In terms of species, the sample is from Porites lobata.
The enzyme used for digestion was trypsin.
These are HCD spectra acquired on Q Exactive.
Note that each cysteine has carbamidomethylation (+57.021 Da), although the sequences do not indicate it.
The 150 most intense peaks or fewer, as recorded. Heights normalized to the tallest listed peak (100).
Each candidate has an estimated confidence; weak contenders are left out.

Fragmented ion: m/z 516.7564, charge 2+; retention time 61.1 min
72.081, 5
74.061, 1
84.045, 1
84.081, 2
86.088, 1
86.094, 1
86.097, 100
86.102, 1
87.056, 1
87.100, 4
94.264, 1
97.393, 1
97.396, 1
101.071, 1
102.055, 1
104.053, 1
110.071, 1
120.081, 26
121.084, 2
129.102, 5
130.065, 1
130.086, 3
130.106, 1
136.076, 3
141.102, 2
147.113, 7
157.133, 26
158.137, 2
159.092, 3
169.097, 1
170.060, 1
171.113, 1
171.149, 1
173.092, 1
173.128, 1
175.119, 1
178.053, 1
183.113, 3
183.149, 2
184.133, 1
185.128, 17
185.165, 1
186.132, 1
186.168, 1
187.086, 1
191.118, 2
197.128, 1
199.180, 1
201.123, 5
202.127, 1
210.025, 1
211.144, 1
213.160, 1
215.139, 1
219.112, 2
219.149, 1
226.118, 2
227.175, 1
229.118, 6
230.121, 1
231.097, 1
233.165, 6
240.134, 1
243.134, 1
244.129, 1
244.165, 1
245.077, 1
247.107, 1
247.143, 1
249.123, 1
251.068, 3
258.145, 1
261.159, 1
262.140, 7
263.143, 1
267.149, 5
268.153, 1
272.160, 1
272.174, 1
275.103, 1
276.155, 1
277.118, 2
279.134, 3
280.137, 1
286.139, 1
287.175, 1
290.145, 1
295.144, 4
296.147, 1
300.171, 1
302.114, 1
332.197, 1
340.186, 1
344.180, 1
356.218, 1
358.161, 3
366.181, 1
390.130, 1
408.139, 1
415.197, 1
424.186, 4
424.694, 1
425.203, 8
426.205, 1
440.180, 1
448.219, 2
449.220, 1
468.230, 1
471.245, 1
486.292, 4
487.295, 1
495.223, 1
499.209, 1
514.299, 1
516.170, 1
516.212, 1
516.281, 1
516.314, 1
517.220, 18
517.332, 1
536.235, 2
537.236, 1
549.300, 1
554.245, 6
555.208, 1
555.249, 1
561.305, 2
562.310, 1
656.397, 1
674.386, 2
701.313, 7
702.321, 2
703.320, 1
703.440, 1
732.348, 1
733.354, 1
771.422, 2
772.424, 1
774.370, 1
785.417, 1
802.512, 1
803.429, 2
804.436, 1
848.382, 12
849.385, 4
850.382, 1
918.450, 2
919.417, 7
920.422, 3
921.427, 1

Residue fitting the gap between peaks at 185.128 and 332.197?
The spacing of 147.069 matches phenylalanine (F), whose residue mass is 147.068.

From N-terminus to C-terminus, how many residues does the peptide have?
It contains 8 residues.

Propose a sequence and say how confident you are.
  IAFFEYDK (99%)

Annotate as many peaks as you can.
147.113: y1
262.140: y2
425.203: y3
554.245: y4
701.313: y5
848.382: y6
424.694: y6++
919.417: y7
185.128: b2
332.197: b3
129.102: y1-H2O
130.086: y1-NH3
244.129: y2-H2O
536.235: y4-H2O
157.133: a2
191.118: internal-AF-CO
219.112: internal-AF
249.123: internal-FE-CO
267.149: internal-FF-CO
277.118: internal-FE
295.144: internal-FF
366.181: internal-AFF
390.130: internal-EYD-H2O
408.139: internal-EYD
424.186: internal-FFE
440.180: internal-FEY
495.223: internal-AFFE
555.208: internal-FEYD
84.045: imm. E-H2O
84.081: imm. K-NH3
86.097: imm. L/I
102.055: imm. E
120.081: imm. F
136.076: imm. Y
87.100: imm. L/I iso1
121.084: imm. F iso1
130.106: y1-H2O iso1
158.137: a2 iso1
186.132: b2 iso1
263.143: y2 iso1
268.153: internal-FF-CO iso1
296.147: internal-FF iso1
426.205: y3 iso1
537.236: y4-H2O iso1
555.249: y4 iso1
702.321: y5 iso1
703.320: y5 iso2
849.385: y6 iso1
850.382: y6 iso2
920.422: y7 iso1
921.427: y7 iso2
Apparently also in the isolation window: LDELLWDK, charge 2, m/z 516.27; its peaks: b2 229.118, b3 358.161, y3 448.219, b4 471.245, y4 561.305, y5 674.386, y6 803.429